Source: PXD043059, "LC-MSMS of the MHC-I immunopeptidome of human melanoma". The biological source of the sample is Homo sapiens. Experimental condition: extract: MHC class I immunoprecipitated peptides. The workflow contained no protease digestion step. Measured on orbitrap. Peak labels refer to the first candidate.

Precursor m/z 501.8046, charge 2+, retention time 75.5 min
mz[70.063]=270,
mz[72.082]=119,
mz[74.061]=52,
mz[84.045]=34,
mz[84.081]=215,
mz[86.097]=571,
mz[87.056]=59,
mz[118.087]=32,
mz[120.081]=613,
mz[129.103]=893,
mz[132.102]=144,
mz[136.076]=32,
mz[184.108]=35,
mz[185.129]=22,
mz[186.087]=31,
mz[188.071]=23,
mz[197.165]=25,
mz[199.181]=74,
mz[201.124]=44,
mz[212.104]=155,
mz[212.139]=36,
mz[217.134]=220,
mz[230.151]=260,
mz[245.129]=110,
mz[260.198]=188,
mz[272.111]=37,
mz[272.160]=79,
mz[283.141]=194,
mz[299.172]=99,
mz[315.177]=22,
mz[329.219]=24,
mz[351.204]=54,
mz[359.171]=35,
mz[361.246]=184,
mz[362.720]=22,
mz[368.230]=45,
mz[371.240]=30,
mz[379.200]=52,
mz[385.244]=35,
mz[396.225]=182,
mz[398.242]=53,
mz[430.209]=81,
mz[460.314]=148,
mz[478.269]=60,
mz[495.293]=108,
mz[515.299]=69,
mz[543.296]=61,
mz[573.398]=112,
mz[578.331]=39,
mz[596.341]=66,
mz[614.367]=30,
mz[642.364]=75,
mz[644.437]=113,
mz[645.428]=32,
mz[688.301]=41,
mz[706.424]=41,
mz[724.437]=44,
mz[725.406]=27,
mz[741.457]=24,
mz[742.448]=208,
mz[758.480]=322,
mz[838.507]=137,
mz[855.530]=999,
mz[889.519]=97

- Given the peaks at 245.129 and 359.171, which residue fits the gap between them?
  Delta = 114.042; match: asparagine (N) (residue mass 114.043).

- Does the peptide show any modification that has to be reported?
  No reportable modification.

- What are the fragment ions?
  y1+ +L = 132.102, y2+ +K = 260.198, y3+ +T = 361.246, y4+ +V = 460.314, y5+ +L = 573.398, y6+ +A = 644.437, y7+ +N = 758.480, y8+ +P = 855.530, b2+ +FP = 245.129, b3+ +N = 359.171, b4+ +A = 430.209, b5+ +L = 543.296, b6+ +V = 642.364, y7-NH3+ = 741.457, y8-NH3+ = 838.507, b7-H2O+ = 725.406, a2+ = 217.134, a5+ = 515.299, a6+ = 614.367, int. PN-CO = 184.108, int. AL = 185.129, int. NA = 186.087, int. VT = 201.124, int. PN = 212.104, int. TK-H2O = 212.139, int. TK = 230.151, int. PNA = 283.141, int. NAL = 299.172, int. VTK = 329.219, int. ALVT = 385.244, int. PNAL = 396.225, int. NALV = 398.242, int. PNALV = 495.293, int. PNALVT = 596.341, Imm-P = 70.063, Imm-V = 72.082, Imm-T = 74.061, Imm-K-NH3 = 84.081, Imm-L/I = 86.097, Imm-N = 87.056, Imm-F = 120.081

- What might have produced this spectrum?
  FPNALVTKL
Estimated confidence: 99%
Competing matches: none

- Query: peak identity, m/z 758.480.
  m/z 758.480 is assigned as y7+, that is, the last 7 residues (NALVTKL), charge 1+.